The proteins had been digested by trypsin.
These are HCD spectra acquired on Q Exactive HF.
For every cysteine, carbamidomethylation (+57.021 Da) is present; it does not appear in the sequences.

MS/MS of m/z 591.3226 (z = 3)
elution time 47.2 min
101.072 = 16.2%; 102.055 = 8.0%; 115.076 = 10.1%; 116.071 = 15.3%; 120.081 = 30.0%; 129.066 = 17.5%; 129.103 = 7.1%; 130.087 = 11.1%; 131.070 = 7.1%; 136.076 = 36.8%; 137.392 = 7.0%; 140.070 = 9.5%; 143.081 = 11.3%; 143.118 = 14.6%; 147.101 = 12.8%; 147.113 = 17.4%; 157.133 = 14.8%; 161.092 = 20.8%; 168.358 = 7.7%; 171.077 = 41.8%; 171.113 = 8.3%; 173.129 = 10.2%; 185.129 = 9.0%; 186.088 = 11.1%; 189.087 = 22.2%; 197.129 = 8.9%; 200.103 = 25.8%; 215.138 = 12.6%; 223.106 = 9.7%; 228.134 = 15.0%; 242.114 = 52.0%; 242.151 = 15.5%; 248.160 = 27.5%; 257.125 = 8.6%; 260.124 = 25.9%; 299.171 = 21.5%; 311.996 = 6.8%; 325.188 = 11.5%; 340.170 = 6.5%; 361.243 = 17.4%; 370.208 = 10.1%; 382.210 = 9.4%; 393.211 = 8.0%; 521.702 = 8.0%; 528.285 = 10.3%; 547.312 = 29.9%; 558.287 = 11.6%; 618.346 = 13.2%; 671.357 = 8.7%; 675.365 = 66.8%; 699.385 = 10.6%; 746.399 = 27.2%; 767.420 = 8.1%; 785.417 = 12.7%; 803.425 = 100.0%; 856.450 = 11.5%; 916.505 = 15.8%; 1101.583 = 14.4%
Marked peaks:
mz,ion
101.072,int(GA-CO)
102.055,immonium E
116.071,y2-NH3(2+)
129.066,int(GA)
129.103,y1-H2O
130.087,y1-NH3
143.081,int(AA)
143.118,int(AV-CO)
147.113,y1
157.133,int(AI-CO)
161.092,a2
171.077,b2-H2O
171.113,int(AV)
185.129,int(AI)
186.088,int(GGA)
189.087,b2
197.129,int(LT-H2O)
200.103,int(GAA)
215.138,int(LT)
228.134,int(AVG)
242.114,b3-H2O
242.151,int(AIG)
248.160,y2
257.125,int(GAGA)
260.124,b3
299.171,int(AVGA)
361.243,y3
393.211,y9-H2O(2+)
547.312,y5
558.287,b7
618.346,y6
675.365,y7
746.399,y8
785.417,b10
803.425,y9
856.450,b11
916.505,y10
1101.583,y13
Proposed peptide: STAVGAAIGGALGAGAGELTK
P(correct): 99%
Lower-ranked matches: none found
Mass error: -0.9 ppm | Cleavages seen: 14 of 20 | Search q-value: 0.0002 | Neutral mass: 1770.946 Da